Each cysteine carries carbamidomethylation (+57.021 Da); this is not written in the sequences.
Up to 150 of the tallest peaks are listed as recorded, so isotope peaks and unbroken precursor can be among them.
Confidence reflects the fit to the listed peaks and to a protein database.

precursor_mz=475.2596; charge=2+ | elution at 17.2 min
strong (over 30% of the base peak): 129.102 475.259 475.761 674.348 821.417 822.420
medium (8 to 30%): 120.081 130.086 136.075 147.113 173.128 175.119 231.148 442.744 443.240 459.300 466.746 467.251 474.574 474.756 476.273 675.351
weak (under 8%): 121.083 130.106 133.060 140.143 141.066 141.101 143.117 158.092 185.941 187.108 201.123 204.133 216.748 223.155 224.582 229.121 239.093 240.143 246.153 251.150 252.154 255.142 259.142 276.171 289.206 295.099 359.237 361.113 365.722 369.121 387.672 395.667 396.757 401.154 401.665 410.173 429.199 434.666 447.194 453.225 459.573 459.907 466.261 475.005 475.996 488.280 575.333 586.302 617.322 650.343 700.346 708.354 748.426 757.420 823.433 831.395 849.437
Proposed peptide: KFGEEIAR
Estimated confidence: near certain, 99%
Next best: none in contention
PTMs: none; Calculated mass: 948.5029 Da; Precursor mass error: +1.9 ppm; Matched intensity: 54%; Protein match: Programmed cell death 6-interacting protein (PDCD6IP, Q8WUM4); Residues: 269-276; Taxon: Homo sapiens; Neutral mass: 948.505 Da; Residues the ladder does not order: none
Interpreted peaks: 120.081: F immonium, 121.083: F immonium 13C, 158.092: y1-NH3, 175.119: y1, 246.153: y2, 259.142: b2-NH3, 276.171: b2, 359.237: y3, 429.199: int. GEEI, 466.261: p-H2O++, 466.746: p-NH3++, 467.251: p-NH3++ 13C, 475.259: p++, 475.761: p++ 13C, 488.280: y4, 617.322: y5, 674.348: y6, 675.351: y6 13C, 821.417: y7, 822.420: y7 13C

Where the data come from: Organism of origin: Homo sapiens. Enzyme: trypsin. The instrument was LTQ Orbitrap Elite, and the fragmentation method was HCD.